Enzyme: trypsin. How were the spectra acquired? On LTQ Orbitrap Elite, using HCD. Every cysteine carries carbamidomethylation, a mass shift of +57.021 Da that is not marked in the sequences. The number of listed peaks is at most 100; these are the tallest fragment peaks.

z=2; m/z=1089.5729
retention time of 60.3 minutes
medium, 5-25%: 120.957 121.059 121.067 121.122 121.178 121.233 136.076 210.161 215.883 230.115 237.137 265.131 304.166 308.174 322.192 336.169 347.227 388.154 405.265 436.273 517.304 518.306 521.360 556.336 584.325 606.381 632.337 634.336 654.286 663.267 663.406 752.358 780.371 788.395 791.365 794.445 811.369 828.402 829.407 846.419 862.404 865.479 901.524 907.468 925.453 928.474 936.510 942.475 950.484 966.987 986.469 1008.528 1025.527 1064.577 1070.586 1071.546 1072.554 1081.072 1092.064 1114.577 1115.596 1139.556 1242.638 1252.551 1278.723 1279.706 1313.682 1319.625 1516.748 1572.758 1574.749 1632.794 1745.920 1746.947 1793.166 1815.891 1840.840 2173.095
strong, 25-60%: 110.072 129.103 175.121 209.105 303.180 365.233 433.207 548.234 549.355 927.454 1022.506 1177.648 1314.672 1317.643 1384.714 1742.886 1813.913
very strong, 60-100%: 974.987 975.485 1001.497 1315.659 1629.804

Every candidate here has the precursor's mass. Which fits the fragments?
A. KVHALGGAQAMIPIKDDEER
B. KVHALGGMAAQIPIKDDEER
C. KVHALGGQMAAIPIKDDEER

The answer is B.

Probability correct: 99%
Marked peaks: 1001.497 is y(8); 1629.804 is y(15); 209.105 is int HA; 175.121 is y(1); 549.355 is b(5); 1177.648 is b(12); 110.072 is Imm-H; 433.207 is y(3); 1742.886 is y(16); 1813.913 is y(17); 548.234 is y(4); 365.233 is b(3); 1384.714 is y(12); 1313.682 is y(11); 865.479 is b(9); 1114.577 is y(9); 304.166 is y(2); 794.445 is b(8); 308.174 is int VHA; 436.273 is b(4); 791.365 is y(6); 1064.577 is b(11); 1745.920 is b(17); 1081.072 is p-17^2+; 936.510 is b(10); 1242.638 is y(10); 1025.527 is y(19)^2+; 907.468 is y(17)^2+; 606.381 is b(6); 1572.758 is y(14); 521.360 is a(5); 210.161 is b(2)-18; 322.192 is int HAL; 347.227 is b(3)-18; 663.267 is y(5); 237.137 is int VH; 663.406 is b(7); 966.987 is y(18)-18^2+